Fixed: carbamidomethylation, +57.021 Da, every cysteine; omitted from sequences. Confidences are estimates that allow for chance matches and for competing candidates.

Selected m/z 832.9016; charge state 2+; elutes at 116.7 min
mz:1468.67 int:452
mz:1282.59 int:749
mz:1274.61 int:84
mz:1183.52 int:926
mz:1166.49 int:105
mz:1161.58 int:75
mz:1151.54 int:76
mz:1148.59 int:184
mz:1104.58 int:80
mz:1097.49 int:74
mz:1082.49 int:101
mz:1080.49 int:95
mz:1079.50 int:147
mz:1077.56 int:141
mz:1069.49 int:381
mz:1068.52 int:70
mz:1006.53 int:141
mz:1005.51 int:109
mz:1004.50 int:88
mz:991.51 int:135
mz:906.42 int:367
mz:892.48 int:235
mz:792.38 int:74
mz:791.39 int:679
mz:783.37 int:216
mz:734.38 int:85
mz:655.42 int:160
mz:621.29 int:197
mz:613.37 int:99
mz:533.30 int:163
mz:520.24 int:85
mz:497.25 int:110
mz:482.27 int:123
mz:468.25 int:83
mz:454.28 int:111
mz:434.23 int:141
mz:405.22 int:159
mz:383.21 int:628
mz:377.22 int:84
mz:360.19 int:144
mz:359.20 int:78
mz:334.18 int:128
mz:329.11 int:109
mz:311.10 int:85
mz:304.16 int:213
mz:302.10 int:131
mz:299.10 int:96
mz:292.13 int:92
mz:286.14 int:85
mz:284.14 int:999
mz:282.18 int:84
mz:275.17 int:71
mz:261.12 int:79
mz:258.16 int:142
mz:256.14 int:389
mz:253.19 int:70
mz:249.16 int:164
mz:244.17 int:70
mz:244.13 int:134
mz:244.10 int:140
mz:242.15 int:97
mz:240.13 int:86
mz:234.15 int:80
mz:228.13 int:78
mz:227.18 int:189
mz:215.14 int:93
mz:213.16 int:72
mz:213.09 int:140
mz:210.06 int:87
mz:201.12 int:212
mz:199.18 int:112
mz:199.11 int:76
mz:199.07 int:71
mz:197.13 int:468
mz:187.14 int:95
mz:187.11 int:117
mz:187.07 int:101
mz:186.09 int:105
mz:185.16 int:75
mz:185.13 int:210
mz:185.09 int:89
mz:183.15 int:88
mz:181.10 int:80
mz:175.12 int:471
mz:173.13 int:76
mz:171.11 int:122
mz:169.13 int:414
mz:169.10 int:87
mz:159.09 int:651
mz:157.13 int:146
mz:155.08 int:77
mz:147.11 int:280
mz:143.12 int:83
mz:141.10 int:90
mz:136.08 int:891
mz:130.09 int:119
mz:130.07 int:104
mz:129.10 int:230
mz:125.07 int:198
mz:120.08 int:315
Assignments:
y1	175.12
y2	304.16
y4	520.24
y5	621.29
y6	734.38
y7	791.39
y8	906.42
y9	1069.49
y10	1183.52
y11	1282.59
y12	1468.67
y13^2	783.37
b2	197.13
b3	383.21
b4	482.27
y10-17	1166.49
a2	169.13
a4	454.28
internal GL-28	143.12
internal GL	171.11
internal LT-28	187.14
internal LT	215.14
internal PW-28	256.14
internal PW	284.14
internal DGL	286.14
internal PWVN	497.25
Y immonium	136.08
W immonium	159.09
Assignment: VPWVNYDGLTSEER - 99%
Molecular formula: C74H109N19O25
Calculated mass: 1663.7842 Da
Precursor mass error: +2.7 ppm
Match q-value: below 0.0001
Order not shown by the fragments: S11-E12
Likely interfering peptide: LAYGIAANPYVVAESK/2 at m/z 833.45, with y1 147.11, b2 185.13, y2 234.15, b4 405.22, y4 434.23, y5 533.30, y8 892.48, y9 1006.53, y10 1077.56, y11 1148.59

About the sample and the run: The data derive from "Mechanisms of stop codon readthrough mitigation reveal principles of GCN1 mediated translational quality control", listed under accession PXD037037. The study covers Caenorhabditis elegans and Homo sapiens. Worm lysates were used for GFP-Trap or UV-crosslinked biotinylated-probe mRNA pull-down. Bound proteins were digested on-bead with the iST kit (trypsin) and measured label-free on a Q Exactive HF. Digestion protease: trypsin. Instrument: Q Exactive HF (fragmentation by HCD).